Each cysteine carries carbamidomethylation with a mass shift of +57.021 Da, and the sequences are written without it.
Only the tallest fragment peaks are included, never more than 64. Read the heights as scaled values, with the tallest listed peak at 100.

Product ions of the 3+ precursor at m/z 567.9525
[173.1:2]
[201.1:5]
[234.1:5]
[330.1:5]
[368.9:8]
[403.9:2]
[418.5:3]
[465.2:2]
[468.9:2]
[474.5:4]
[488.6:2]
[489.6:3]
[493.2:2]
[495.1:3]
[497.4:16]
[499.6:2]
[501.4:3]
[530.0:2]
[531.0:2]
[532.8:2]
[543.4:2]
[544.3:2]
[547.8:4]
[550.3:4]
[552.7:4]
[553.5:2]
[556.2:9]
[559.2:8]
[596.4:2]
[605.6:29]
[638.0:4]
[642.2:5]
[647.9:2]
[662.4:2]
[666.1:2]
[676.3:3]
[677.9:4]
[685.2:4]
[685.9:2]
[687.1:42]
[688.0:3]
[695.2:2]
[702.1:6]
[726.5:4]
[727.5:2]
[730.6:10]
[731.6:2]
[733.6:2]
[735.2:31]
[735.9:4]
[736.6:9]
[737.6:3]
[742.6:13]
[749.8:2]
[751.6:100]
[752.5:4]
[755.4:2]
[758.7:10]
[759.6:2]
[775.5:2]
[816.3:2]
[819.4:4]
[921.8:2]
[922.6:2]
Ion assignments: y6+ 736.6, y7++ 418.5, y9++ 497.4, y11++ 605.6, y12++ 687.1, y13++ 751.6, b2+ 201.1, b3+ 330.1, y13-H2O++ 742.6, a2+ 173.1, y6+ 13C 737.6
Best candidate: AEQ(deam)YSEGTVPLHTLR (high, 99%)
Molecular formula: C74H116N20O26; Precursor mass error: -0.8 ppm; Bond coverage: 6 of 14; Species: Staphylococcus aureus

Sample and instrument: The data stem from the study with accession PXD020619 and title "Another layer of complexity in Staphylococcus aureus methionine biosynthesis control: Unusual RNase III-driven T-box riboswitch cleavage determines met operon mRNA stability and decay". Sample species: Staphylococcus aureus subsp. aureus str. Newman. Sample conditions: strain: Newman; material: cells; medium: chemically defined medium without methionine; treatment: methionine addition after methionine deprivation; dose: 10 mM methionine; time: 240 min after methionine addition; method: Orbitrap Elite, label-free. Cleaved with trypsin. Peptides were fragmented with CID. The fragment scans are low resolution (about ±0.5 m/z).